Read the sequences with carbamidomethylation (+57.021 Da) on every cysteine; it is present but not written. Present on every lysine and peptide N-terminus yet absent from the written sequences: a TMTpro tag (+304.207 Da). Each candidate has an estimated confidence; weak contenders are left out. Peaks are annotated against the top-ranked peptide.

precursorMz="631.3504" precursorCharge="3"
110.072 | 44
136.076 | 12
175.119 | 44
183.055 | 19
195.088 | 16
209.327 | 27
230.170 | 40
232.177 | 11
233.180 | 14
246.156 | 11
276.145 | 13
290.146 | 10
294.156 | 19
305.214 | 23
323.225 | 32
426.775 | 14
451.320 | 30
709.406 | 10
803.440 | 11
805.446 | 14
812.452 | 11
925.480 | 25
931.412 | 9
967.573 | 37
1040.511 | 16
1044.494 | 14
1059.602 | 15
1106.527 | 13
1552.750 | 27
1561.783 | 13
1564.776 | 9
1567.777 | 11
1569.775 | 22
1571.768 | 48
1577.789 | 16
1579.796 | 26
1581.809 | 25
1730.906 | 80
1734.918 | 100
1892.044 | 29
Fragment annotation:
- b3, 967.573
- y1, 451.320
- precursor, 1892.044
- y5, 925.480
- intact tag, 305.214
- y6, 1040.511
- b2^2, 426.775
- y3, 709.406
Likeliest peptide: KDDSEEEK, probable
Calculated monoisotopic mass: 1891.0356 Da
Explained intensity: 19%
Cleavages seen: 4 of 7
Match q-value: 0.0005

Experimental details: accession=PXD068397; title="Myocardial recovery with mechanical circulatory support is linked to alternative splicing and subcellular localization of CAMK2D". Sampled organism(s): Homo sapiens. The protease used was trypsin. The mass spectrometer used for acquisition was Q Exactive HF-X. Fragment m/z values are singly charged equivalents where a charge could be assigned, and as recorded otherwise.